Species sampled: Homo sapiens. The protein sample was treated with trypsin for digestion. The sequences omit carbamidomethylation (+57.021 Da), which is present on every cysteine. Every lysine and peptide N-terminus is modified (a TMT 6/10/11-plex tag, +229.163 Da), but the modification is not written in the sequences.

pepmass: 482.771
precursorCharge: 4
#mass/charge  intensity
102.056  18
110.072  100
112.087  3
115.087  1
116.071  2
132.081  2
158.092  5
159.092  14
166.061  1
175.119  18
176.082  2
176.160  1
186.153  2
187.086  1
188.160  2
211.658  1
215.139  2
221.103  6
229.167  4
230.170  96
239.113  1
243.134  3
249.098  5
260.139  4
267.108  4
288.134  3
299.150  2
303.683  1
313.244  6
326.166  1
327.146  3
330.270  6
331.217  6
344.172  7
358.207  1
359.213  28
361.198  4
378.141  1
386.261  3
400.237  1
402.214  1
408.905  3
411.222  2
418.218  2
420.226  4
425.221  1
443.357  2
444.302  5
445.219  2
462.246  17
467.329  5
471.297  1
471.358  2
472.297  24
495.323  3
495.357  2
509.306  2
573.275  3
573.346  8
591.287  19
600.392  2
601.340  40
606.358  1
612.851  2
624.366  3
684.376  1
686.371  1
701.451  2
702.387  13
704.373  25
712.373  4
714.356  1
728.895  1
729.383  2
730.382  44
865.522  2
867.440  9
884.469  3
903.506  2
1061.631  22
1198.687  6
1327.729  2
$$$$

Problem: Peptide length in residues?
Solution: 11 residues long.

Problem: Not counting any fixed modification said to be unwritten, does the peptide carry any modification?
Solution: The answer is no.

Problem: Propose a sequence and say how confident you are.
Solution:
- ELEEHKIETWR	confident

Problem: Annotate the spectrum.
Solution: 102.06 E immonium; 110.07 H immonium; 112.09 R-NH3 immonium; 158.09 y1-NH3; 159.09 W immonium; 175.12 y1; 215.14 int LE-CO; 230.17 whole tag; 239.11 int EH-CO; 243.13 int LE; 249.10 int EH-H2O; 260.14 int TW-CO; 267.11 int EH; 288.13 int TW; 331.22 a1; 344.17 y2-NH3; 359.21 b1; 361.20 y2; 400.24 y7+++; 408.91 b6+++; 425.22 b5-H2O++; 444.30 a2; 445.22 y3-NH3; 462.25 y3; 467.33 int HK-CO; 472.30 b2; 495.32 int HK; 573.28 y4-H2O; 573.35 a3; 591.29 y4; 600.39 int KIE; 601.34 b3; 606.36 int EHK-H2O; 612.85 b6++; 624.37 int EHK; 702.39 a4; 704.37 y5; 712.37 b4-H2O; 728.90 y9++; 730.38 b4; 867.44 b5; 1061.63 y6; 1198.69 y7; 1327.73 y8

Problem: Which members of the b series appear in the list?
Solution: b1, b2, b3, b4, b5 and b6.